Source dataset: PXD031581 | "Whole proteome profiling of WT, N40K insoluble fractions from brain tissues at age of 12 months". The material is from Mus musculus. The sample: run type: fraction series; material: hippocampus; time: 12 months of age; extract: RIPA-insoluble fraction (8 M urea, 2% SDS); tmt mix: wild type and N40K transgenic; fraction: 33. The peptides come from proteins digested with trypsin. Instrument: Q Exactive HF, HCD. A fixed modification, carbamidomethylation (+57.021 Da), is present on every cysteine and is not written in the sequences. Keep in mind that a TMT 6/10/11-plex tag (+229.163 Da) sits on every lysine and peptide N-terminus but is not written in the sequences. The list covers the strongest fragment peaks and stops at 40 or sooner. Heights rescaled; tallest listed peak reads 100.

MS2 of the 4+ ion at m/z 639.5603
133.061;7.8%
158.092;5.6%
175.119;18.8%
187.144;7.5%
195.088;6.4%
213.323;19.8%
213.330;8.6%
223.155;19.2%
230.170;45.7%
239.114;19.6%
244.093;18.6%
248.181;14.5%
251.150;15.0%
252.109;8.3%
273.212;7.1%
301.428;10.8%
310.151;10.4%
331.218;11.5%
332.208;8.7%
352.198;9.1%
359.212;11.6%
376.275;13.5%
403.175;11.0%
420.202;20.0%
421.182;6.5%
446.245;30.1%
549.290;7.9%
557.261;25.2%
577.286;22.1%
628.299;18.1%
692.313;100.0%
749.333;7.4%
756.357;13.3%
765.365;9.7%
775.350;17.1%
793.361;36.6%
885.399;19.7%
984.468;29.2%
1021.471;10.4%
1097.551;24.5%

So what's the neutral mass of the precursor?
Neutral mass: 2554.212 Da; formula: (m/z − 1.00728) × 4.

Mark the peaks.
175.119: y1 +R, 420.202: y3 +NM, 557.261: y4 +H, 628.299: y5 +A, 756.357: y6 +Q, 885.399: y7 +E, 984.468: y8 +V, 1097.551: y9 +L, 359.212: b1 +E, 446.245: b2 +S, 577.286: b3 +M, 692.313: b4 +D, 793.361: b5 +T, 1021.471: b7 +ID, 158.092: y1-NH3, 403.175: y3-NH3, 775.350: b5-H2O, 331.218: a1, 765.365: a5, 223.155: HL-CO internal, 239.114: TH internal, 244.093: DQ internal, 251.150: HL internal, 252.109: HN internal, 310.151: ATH internal, 352.198: THL internal, 230.170: whole tag

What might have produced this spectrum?
1) ESMDTIDQATHLVEQAHNMR (confidence 99%)

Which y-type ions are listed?
y1, y3, y4, y5, y6, y7, y8 and y9.

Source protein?
Laminin subunit alpha-4 (Lama4, P97927), residues 366 to 385.

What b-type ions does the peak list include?
b1, b2, b3, b4, b5 and b7.